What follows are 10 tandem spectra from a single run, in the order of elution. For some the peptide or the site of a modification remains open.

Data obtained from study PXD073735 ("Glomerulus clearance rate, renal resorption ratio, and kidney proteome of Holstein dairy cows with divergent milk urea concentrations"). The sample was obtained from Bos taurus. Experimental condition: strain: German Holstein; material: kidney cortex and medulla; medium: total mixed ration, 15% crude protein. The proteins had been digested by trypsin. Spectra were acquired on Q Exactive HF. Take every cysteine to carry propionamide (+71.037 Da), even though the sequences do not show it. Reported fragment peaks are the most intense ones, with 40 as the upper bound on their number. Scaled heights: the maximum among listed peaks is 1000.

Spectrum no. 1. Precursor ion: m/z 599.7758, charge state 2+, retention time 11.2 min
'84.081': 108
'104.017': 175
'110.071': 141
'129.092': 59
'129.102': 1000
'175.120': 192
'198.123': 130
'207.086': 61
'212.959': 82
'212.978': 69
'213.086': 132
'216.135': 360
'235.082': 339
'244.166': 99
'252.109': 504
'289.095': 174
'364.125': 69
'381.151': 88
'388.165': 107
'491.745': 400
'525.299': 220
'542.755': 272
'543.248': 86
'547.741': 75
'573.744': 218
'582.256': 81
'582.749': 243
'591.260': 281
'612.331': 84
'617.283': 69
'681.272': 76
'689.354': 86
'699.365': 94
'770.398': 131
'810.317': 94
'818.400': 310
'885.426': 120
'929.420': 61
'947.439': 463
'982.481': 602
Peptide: NHEEEANSLR - 99%
Calculated mass: 1197.5374 Da
Backbone bonds with an ion: 5 of 9
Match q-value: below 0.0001
Taxon: Bos taurus
Explained peaks:
- imm(H), 110.071
- y1, 175.120
- b2-NH3, 235.082
- b2, 252.109
- b3-NH3, 364.125
- b3, 381.151
- y9++, 542.755
- p-NH3++, 591.260
- y6, 689.354
- y7, 818.400
- y8-H2O, 929.420
- y8, 947.439
Likely interfering peptide: SKPDASSPPSPK (2+), giving b2 216.135, y2 244.166, y6 612.331, y7 699.365, y9 885.426, y10 982.481

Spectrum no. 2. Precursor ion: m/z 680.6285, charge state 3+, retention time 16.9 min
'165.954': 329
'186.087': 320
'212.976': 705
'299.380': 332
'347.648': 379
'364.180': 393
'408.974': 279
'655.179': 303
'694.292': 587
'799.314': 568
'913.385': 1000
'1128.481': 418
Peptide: ATGHSGGGCISQGQSYDTDK - 60%
Explained peaks:
- b9, 799.314
- y8, 913.385
- y10, 1128.481

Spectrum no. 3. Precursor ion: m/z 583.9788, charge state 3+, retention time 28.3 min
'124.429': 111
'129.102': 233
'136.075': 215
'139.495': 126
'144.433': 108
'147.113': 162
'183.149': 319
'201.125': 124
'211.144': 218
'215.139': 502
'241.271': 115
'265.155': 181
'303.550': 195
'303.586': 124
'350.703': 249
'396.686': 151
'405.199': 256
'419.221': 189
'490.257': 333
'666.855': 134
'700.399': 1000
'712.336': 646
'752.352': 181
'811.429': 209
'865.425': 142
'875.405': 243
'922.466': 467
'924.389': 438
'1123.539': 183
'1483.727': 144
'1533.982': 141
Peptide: NNRPTEPIQPIATNGK - 90%
Calculated mass: 1748.9169 Da
Backbone bonds with an ion: 7 of 15
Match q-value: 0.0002
Taxon: Bos taurus
Explained peaks:
- y1-H2O, 129.102
- y1, 147.113
- int PI-CO, 183.149
- int PI, 211.144
- y7++, 350.703
- b7-NH3++, 396.686
- b7++, 405.199
- y4, 419.221
- y5, 490.257
- y7, 700.399
- b6, 712.336
- y8-NH3, 811.429
- b8, 922.466

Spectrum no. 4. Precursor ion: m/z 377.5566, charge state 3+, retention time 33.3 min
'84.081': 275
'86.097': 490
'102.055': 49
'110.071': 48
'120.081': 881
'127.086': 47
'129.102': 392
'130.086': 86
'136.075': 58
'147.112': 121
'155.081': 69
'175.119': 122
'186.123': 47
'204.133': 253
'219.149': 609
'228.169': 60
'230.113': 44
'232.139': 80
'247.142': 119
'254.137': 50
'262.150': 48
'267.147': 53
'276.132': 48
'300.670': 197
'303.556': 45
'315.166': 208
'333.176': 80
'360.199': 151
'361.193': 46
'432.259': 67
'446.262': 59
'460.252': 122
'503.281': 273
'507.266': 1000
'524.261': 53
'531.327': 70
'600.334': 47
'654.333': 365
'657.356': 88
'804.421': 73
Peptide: VKVFGPGIEGK - 99%
Calculated mass: 1129.6495 Da
Backbone bonds with an ion: 9 of 10
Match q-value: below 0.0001
Taxon: Bos taurus
Explained peaks:
- imm(K-NH3), 84.081
- imm(L/I), 86.097
- imm(E), 102.055
- imm(F), 120.081
- int GP-CO, 127.086
- y1-H2O, 129.102
- y1-NH3, 130.086
- y1, 147.112
- int GP, 155.081
- y2-H2O, 186.123
- y2, 204.133
- int VF-CO, 219.149
- b2, 228.169
- int VF, 247.142
- y6++, 300.670
- y3-H2O, 315.166
- y3, 333.176
- int KVFG, 432.259
- y4, 446.262
- y5, 503.281
- b5, 531.327
- y6, 600.334
- y7, 657.356
- y8, 804.421

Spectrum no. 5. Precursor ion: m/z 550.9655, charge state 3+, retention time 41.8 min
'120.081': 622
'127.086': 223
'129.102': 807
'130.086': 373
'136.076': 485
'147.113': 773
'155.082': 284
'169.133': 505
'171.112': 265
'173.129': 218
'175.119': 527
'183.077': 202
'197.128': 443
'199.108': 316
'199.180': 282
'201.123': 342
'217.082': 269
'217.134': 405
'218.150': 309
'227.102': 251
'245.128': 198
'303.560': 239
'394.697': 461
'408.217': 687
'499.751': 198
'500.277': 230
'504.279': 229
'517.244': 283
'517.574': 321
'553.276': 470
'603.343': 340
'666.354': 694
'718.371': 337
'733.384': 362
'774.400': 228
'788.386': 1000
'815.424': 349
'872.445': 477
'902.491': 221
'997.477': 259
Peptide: STHGVALLGPDNASIAK - 99%
Calculated mass: 1649.8737 Da
Backbone bonds with an ion: 8 of 16
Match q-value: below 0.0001
Taxon: Bos taurus
Explained peaks:
- y1-H2O, 129.102
- y1-NH3, 130.086
- y1, 147.113
- y2-NH3, 201.123
- y2, 218.150
- y8++, 408.217
- b6, 553.276
- y6, 603.343
- b7, 666.354
- y7, 718.371
- y8, 815.424
- y9, 872.445

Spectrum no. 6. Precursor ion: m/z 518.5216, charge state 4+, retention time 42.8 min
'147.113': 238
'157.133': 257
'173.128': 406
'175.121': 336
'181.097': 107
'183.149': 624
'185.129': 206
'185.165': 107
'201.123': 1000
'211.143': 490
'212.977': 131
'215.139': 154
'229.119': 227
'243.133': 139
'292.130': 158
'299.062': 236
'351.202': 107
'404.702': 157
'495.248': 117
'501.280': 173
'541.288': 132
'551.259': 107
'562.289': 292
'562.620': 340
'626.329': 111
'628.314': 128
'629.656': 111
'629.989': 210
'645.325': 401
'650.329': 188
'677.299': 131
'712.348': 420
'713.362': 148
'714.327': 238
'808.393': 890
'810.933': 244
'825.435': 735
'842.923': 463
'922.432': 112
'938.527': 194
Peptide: IATTPVRVDEFKYQM[+15.9949]TR - 90%
Calculated mass: 2070.0568 Da
Backbone bonds with an ion: 6 of 16
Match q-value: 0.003
Taxon: Bos taurus
Explained peaks:
- a2, 157.133
- y1, 175.121
- b2, 185.129
- y7++, 495.248
- y4, 551.259
- y13+++, 562.289
- y13+++ 13C, 562.620
- y15+++, 629.656
- y15+++ 13C, 629.989
- y5-CH4SO, 650.329
- y5, 714.327
- y13-CH4SO++, 810.933
- y13++, 842.923

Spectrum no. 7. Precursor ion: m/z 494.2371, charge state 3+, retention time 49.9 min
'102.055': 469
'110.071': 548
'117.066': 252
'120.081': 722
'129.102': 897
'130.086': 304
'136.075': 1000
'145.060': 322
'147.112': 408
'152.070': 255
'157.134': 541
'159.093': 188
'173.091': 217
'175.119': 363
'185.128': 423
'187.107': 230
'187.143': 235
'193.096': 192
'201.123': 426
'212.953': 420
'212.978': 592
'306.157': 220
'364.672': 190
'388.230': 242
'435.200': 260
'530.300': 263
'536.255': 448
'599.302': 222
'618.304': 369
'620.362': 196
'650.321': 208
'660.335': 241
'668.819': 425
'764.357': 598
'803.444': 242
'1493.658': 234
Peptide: GSDDITKDITEMR - 99%
Calculated mass: 1479.6875 Da
Backbone bonds with an ion: 6 of 12
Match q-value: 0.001
Taxon: Bos taurus
Explained peaks:
- imm(E), 102.055
- a2, 117.066
- b2, 145.060
- y1, 175.119
- y2, 306.157
- y3, 435.200
- y4, 536.255
- y11++, 668.819
- y6, 764.357

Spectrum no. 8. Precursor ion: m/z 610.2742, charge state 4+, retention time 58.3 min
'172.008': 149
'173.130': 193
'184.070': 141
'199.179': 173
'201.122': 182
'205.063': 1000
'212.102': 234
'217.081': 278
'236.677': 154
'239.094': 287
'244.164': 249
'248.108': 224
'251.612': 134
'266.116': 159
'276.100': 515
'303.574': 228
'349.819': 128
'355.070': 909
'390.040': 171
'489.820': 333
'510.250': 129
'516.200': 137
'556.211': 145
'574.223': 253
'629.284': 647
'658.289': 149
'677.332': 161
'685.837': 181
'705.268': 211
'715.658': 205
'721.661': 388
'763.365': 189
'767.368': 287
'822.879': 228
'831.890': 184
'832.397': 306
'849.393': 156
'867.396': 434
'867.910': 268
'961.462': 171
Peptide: M[+15.9949]GAPGSGMAEYLFDKHTLGHSES - 90%
Calculated mass: 2437.0678 Da
Backbone bonds with an ion: 10 of 22
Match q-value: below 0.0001
Explained peaks:
- b2, 205.063
- b3-CH4SO, 212.102
- y2-H2O, 217.081
- a3, 248.108
- b3, 276.100
- y5, 516.200
- b7-H2O, 556.211
- b7, 574.223
- y6, 629.284
- y12++, 685.837
- b8, 705.268
- y20+++, 721.661
- y13++, 767.368
- y14-H2O++, 822.879
- y14++, 831.890
- y14++ 13C, 832.397
- y8, 867.396

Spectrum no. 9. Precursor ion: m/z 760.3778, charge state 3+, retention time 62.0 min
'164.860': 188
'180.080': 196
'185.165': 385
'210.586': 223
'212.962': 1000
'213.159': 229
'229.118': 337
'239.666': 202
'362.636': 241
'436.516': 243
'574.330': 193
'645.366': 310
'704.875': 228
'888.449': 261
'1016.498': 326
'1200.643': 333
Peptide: IDNQCPSHLAIQENANTLAR - 90%
Calculated mass: 2278.1124 Da
Backbone bonds with an ion: 6 of 19
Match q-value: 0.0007
Taxon: Bos taurus
Explained peaks:
- b2, 229.118
- y5, 574.330
- y6, 645.366
- y8, 888.449
- y9, 1016.498
- y11, 1200.643

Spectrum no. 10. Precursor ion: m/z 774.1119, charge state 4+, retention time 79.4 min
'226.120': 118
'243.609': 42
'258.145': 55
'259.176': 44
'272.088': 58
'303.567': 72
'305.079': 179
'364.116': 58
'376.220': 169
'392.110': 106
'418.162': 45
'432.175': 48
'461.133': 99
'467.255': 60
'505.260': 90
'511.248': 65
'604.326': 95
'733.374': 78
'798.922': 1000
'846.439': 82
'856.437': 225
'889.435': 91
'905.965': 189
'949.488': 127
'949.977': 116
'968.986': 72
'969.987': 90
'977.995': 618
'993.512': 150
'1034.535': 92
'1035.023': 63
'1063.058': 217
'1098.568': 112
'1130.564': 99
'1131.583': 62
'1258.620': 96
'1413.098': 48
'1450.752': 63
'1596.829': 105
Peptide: [+42.0106]-M[+15.9949]DSSSSSSAAGLGSVDPQLQHFIEVETQK - 99%
Calculated mass: 3092.4244 Da
Backbone bonds with an ion: 17 of 28
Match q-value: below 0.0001
Taxon: Bos taurus
Explained peaks:
- int PQ, 226.120
- y2-NH3, 258.145
- b2, 305.079
- a3, 364.116
- y3, 376.220
- b3, 392.110
- b4-H2O, 461.133
- y4, 505.260
- y5, 604.326
- y6, 733.374
- y13++, 798.922
- y14++, 856.437
- y15++, 905.965
- y16++, 949.488
- y17-H2O++, 968.986
- y17++, 977.995
- y8, 993.512
- y18++, 1034.535
- y19++, 1063.058
- y20++, 1098.568
- y9, 1130.564
- y10, 1258.620
- y13, 1596.829